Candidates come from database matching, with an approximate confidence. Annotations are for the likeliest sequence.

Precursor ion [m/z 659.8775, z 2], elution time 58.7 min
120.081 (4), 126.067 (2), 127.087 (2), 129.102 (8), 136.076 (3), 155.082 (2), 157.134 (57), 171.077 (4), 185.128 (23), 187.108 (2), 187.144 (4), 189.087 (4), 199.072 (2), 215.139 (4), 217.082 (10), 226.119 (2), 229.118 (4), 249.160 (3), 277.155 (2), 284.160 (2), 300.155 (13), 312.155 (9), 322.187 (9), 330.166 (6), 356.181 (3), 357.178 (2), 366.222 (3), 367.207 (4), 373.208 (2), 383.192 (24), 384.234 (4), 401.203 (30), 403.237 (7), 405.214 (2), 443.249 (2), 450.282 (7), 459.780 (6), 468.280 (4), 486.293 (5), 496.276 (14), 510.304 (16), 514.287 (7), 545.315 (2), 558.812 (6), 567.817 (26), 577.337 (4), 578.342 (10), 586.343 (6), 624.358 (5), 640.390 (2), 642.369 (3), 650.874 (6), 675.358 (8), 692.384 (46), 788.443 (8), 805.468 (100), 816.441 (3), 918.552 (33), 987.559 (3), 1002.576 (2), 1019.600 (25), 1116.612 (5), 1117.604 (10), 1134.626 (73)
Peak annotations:
322.187,y2+ +RF
450.282,y3+ +K
578.342,y4+ +Q
692.384,y5+ +N
805.468,y6+ +I
403.237,y6++
918.552,y7+ +I
459.780,y7++
1019.600,y8+ +T
510.304,y8++
1134.626,y9+ +D
567.817,y9++
624.358,y10++ +I
185.128,b2+ +AI
300.155,b3+ +D
401.203,b4+ +T
514.287,b5+ +I
577.337,b10++
675.358,y5-NH3+
788.443,y6-NH3+
1002.576,y8-NH3+
1116.612,y9-H2O+
1117.604,y9-NH3+
558.812,y9-H2O++
383.192,b4-H2O+
496.276,b5-H2O+
157.134,a2+
373.208,a4+
486.293,a5+
650.874,p-H2O++
187.144,internal TI-CO
189.087,internal DT-CO
199.072,internal DT-H2O
215.139,internal TI
217.082,internal DT
229.118,internal ID
312.155,internal IDT-H2O
330.166,internal IDT
443.249,internal IDTI
120.081,imm F
Shortlist:
#1 AIDTIINQKRF, 99%
Modifications: none | Monoisotopic mass: 1317.7405 Da | Error: -0.0 ppm | Matched intensity: 90% | Cleavages seen: 10 of 10 | Source protein: ATP synthase F(1) complex subunit alpha, mitochondrial (ATP5F1A, P25705) | Position in protein: 222-232 | Species: Homo sapiens | Order taken from the database: none

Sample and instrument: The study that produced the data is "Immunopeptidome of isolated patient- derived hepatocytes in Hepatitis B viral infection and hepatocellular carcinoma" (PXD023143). The biological source of the sample is Homo sapiens. Sample details: extract: HLA-I bound peptides (immunoprecipitation). Digestion enzyme: none used. Acquired on Orbitrap Fusion Lumos with HCD.